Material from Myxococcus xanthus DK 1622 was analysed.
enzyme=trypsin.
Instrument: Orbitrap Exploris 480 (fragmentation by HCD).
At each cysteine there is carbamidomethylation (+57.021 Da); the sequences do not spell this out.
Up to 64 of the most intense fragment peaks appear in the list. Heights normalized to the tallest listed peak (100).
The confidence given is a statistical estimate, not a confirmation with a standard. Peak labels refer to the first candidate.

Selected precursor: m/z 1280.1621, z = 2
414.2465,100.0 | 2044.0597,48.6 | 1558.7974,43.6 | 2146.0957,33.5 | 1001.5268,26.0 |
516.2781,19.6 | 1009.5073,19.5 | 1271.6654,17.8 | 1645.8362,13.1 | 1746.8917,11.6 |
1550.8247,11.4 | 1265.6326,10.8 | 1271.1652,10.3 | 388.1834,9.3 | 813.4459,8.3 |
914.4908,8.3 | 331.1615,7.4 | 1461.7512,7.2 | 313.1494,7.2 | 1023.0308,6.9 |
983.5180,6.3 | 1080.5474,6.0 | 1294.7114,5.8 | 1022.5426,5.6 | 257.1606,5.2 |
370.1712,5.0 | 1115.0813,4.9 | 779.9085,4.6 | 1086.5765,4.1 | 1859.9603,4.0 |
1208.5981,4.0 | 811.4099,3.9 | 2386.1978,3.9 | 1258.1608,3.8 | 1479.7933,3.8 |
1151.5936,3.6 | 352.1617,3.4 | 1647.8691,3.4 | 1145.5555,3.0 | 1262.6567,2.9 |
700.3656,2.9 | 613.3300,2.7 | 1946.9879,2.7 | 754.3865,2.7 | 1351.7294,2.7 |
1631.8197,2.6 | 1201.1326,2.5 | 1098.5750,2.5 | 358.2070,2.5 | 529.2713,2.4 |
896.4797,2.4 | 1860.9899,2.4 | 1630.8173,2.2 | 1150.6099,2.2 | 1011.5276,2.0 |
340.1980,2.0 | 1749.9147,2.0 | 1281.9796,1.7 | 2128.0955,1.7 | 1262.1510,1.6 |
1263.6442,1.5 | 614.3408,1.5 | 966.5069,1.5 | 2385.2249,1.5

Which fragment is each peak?
414.2465 (y4) | 529.2713 (y5) | 754.3865 (y7) | 811.4099 (y8) | 1009.5073 (y10) | 1080.5474 (y11) | 1151.5936 (y12) | 1208.5981 (y13) | 1265.6326 (y14) | 1461.7512 (y16) | 1558.7974 (y17) | 779.9085 (y17 2+) | 1645.8362 (y18) | 1746.8917 (y19) | 1859.9603 (y20) | 1946.9879 (y21) | 2044.0597 (y22) | 1022.5426 (y22 2+) | 1086.5765 (y23 2+) | 1115.0813 (y24 2+) | 1150.6099 (y25 2+) | 1201.1326 (y26 2+) | 331.1615 (b4) | 388.1834 (b5) | 516.2781 (b6) | 613.3300 (b7) | 700.3656 (b8) | 813.4459 (b9) | 914.4908 (b10) | 1001.5268 (b11) | 1098.5750 (b12) | 1294.7114 (b14) | 1351.7294 (b15) | 1479.7933 (b17) | 1550.8247 (b18) | 1647.8691 (b19) | 2146.0957 (b24) | 2385.2249 (b27) | 313.1494 (b4-H2O) | 370.1712 (b5-H2O) | 896.4797 (b10-H2O) | 983.5180 (b11-H2O) | 1630.8173 (b19-NH3) | 2128.0955 (b24-H2O) | 1271.1652 (p-H2O 2+) | 1271.6654 (p-NH3 2+) | 257.1606 (int(AGK)) | 358.2070 (int(TAGK)) | 1631.8197 (b19-NH3 13C)

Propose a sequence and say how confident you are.
ASTAGKPSLTSPPVGGAAPTGPQDPAAR
Probability correct: 0.99
Also possible: none